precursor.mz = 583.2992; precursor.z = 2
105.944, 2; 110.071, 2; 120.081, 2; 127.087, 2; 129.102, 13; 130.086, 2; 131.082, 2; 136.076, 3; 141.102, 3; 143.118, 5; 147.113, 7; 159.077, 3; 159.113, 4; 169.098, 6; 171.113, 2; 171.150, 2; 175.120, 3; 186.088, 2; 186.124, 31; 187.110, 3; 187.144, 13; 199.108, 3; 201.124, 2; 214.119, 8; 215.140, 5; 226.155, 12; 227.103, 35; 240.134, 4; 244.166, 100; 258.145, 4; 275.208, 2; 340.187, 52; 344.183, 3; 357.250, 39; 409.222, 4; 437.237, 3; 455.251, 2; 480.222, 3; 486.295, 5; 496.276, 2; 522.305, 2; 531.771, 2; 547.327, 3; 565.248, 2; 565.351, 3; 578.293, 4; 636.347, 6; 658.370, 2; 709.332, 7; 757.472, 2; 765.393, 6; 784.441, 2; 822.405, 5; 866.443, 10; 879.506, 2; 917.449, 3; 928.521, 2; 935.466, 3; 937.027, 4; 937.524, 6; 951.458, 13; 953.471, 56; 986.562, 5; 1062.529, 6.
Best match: TIELMTTSNR
Estimated probability: 90%
Theoretical neutral mass: 1164.5809 Da
Precursor error: +2.5 ppm
Share of listed intensity explained: 9%
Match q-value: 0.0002
Protein match: Selenide, water dikinase (selD, P60820)
Organism: Methanococcus maripaludis
Neutral mass: 1164.584 Da
Stretches of unproven order: T1-I2, T6-N9
Peak assignments:
175.12: y1
187.14: a2
215.14: b2
344.18: b3
578.29: y5
709.33: y6
951.46: y8

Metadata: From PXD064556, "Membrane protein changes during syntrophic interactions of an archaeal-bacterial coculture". The study's record names Nitratidesulfovibrio vulgaris str. Hildenborough and Methanococcus maripaludis S2. The protease here was trypsin. For these measurements the instrument was Orbitrap Exploris 480 and fragmentation was done by HCD.